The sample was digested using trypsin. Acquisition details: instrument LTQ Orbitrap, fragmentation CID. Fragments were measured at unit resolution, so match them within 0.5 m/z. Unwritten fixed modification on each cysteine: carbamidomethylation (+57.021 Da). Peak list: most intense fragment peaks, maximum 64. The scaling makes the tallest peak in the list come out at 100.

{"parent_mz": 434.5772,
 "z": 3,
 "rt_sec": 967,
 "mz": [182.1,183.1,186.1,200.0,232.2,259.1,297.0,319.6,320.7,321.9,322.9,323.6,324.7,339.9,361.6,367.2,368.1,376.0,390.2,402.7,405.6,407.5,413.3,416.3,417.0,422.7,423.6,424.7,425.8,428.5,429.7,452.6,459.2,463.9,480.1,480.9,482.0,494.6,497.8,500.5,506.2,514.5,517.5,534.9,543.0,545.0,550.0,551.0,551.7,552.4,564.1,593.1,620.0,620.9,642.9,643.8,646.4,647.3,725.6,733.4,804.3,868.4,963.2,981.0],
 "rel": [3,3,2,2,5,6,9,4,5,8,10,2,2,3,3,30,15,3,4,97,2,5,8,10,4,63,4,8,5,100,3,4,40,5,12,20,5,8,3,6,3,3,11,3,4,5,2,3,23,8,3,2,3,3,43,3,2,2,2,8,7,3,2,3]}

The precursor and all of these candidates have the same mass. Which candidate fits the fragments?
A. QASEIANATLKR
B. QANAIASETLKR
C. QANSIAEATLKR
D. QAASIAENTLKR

Option B, QANAIASETLKR. Match counts for b and y ions: 6 for A, 15 for B, 8 for C and 6 for D.

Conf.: 99%
What each peak is:
428.5 p-H2O^3+
402.7 y7^2+
459.2 y8^2+
367.2 y6^2+
551.7 y10^2+
480.1 b5-H2O
517.5 y4
416.3 y3
297.0 b3-NH3
733.4 y6
494.6 y9^2+
804.3 y7
182.1 b2-H2O
646.4 y5
200.0 b2